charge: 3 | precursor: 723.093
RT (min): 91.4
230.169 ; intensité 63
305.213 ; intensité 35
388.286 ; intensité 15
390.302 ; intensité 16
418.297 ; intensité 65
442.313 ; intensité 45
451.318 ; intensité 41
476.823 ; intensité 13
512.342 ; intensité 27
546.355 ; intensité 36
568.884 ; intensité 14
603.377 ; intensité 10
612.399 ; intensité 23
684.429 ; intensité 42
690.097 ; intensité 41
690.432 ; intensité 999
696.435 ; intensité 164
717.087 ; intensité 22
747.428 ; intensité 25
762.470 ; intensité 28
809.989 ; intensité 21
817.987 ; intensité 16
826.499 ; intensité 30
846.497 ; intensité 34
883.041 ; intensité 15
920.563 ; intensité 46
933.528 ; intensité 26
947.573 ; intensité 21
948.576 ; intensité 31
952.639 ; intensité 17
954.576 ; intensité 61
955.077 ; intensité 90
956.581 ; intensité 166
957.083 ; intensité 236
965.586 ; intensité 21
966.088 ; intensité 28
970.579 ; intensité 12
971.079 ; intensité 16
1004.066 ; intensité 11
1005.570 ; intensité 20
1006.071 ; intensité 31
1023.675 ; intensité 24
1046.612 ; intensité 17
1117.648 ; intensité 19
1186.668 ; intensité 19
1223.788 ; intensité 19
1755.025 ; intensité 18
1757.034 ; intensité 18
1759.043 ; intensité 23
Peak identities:
m/z 305.213: whole tag
m/z 390.302: a1
m/z 418.297: b1
m/z 442.313: y2^2
m/z 451.318: y1
m/z 476.823: y3-98^2
m/z 512.342: y4-98^2
m/z 546.355: b2
m/z 568.884: y5-98^2
m/z 603.377: b3
m/z 612.399: y6-98^2
m/z 690.432: precursor-98^3
m/z 717.087: precursor-18^3
m/z 747.428: b5
m/z 762.470: y10-98^2
m/z 809.989: b11-98^2
m/z 826.499: y11-98^2
m/z 846.497: b6
m/z 933.528: b7
m/z 952.639: y3-98
m/z 1023.675: y4-98
m/z 1046.612: b8
m/z 1117.648: b9
m/z 1186.668: b10-98
m/z 1223.788: y6-98
Best match: [TMTpro]-LQGSGVSLAS[Phospho]K[TMTpro]K[TMTpro] - 0.99
Intensity explained: 57%
Order taken from the database: S4-G5

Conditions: Sample details: fraction: 1. Peptides were produced with trypsin as the protease. MS/MS fragmentation: HCD.